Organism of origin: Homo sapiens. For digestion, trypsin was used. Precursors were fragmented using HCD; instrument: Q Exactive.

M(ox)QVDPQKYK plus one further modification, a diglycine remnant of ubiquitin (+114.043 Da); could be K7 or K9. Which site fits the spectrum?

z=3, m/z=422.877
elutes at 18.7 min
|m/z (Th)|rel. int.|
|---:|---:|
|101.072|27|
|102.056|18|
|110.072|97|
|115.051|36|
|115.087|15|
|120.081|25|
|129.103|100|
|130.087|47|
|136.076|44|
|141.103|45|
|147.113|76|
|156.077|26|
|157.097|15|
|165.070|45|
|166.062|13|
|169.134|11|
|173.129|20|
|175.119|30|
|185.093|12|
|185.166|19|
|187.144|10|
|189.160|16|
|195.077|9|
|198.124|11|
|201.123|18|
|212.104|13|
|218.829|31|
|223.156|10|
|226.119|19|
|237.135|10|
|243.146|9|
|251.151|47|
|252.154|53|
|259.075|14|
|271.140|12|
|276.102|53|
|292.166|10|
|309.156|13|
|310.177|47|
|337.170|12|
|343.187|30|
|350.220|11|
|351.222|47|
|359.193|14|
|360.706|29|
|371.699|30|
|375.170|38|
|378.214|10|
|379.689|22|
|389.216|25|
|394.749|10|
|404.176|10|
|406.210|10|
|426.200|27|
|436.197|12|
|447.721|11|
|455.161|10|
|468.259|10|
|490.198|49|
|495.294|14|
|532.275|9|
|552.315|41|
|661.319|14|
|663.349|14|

The residue carrying it is K7: M(ox)QVDPQK(gg)YK. It is K7, and not K9, that fits y1 at 147.113 and y2 at 310.177.

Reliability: 0.99
Annotated peaks: 147.113 y1, 310.177 y2, 552.315 y3, 389.216 y5^2, 276.102 b2, 375.170 b3, 490.198 b4, 129.103 y1-H2O, 130.087 y1-NH3, 292.166 y2-H2O, 663.349 y4-NH3, 212.104 b2-CH4SO, 259.075 b2-NH3, 426.200 b4-CH4SO, 468.259 internal-PQK(gg), 101.072 imm Q, 136.076 imm Y